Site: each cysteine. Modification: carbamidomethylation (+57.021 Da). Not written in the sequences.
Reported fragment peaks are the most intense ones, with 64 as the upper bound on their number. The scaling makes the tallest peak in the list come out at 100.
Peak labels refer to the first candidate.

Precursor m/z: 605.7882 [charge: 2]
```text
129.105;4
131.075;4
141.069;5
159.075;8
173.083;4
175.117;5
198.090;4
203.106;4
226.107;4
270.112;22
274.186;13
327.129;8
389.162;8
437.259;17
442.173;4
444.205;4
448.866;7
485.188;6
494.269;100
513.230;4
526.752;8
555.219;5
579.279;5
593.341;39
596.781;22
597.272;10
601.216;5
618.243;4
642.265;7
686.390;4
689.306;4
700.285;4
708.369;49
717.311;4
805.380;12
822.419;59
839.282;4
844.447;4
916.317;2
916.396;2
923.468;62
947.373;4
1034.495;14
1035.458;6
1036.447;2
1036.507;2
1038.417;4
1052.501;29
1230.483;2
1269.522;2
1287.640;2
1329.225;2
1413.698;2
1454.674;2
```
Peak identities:
175.117,y1 +R
274.186,y2 +V
437.259,y3 +Y
494.269,y4 +G
593.341,y5 +V
708.369,y6 +D
822.419,y7 +N
923.468,y8 +T
1052.501,y9 +E
526.752,y9++
159.075,b2 +GT
389.162,b4 +ET
618.243,b6 +ND
717.311,b7 +V
1036.447,b10 +GYV
805.380,y7-NH3
1034.495,y9-H2O
1035.458,y9-NH3
270.112,b3-H2O
601.216,b6-NH3
700.285,b7-NH3
689.306,a7
596.781,prec-H2O++
597.272,prec-NH3++
Proposed peptide: GTETNDVGYVR - 99%
Monoisotopic mass: 1209.5626 Da | Share of listed intensity explained: 81% | Backbone bonds with an ion: 9 of 10 | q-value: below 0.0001 | Residues the ladder does not order: G1-T2

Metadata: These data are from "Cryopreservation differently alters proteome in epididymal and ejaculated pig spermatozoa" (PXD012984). Material from Sus scrofa domesticus was analysed. Sample conditions: material: spermatozoa. The enzyme used for digestion was trypsin. The instrument was TripleTOF 5600.